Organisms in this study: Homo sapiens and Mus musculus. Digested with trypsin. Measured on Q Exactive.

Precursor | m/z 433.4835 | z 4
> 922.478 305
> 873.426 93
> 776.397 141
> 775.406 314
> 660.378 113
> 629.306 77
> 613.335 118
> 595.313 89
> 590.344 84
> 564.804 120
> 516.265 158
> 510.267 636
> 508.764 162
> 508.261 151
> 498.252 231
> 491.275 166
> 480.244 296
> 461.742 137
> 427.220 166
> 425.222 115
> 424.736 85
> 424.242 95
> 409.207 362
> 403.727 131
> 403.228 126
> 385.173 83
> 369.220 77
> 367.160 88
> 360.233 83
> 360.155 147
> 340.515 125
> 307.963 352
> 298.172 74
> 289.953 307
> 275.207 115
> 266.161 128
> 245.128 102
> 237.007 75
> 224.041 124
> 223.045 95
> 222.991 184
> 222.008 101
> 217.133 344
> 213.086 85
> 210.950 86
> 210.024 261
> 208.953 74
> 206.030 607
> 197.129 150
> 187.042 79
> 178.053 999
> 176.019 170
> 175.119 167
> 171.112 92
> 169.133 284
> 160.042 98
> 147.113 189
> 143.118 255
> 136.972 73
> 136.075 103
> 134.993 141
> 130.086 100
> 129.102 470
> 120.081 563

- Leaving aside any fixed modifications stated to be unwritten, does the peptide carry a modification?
  The answer is no.

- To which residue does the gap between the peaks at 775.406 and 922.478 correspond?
  The gap comes to 147.072. The residue that fits is phenylalanine (F), residue mass 147.068.

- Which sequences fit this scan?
  ETITAPVPFDFTHKK
Match confidence: 99%

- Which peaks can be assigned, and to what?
  - 120.08: imm F
- 129.10: y1-H2O+
- 130.09: y1-NH3+
- 147.11: y1+
- 213.09: b2-H2O+
- 275.21: y2+
- 340.52: y8+++
- 360.16: PFD internal
- 427.22: b4-H2O+
- 461.74: y7++
- 498.25: b5-H2O+
- 510.27: y8++
- 516.27: b5+
- 595.31: b6-H2O+
- 660.38: y5+
- 775.41: y6+
- 922.48: y7+

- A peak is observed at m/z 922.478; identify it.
  m/z 922.478, ion y7+, the last 7 residues (FDFTHKK), charge 1+.

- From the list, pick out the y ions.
  y1, y2, y5, y6, y7 and y8.

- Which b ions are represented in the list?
  b5.

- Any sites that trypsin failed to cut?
  1 in total, after K14.